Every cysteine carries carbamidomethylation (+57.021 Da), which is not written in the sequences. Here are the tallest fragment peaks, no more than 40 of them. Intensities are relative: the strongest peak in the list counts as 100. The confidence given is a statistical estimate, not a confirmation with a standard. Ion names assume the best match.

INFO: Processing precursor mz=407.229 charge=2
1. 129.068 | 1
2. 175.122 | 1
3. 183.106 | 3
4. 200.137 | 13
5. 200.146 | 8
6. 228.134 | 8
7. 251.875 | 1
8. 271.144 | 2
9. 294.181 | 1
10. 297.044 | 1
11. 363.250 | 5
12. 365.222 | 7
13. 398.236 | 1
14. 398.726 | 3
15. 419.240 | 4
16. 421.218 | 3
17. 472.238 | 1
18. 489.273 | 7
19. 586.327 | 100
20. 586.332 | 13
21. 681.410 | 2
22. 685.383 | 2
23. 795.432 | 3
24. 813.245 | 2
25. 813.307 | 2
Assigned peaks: 175.122: y1 | 489.273: y5 | 586.332: y6 | 228.134: b2 | 200.137: a2 | 398.726: precursor-NH3²⁺
Candidates:
- QVPGSGLR: tentative, 55%
- none of these: tentative, 45%

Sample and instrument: Digestion enzyme: trypsin. Source instrument: TripleTOF 6600.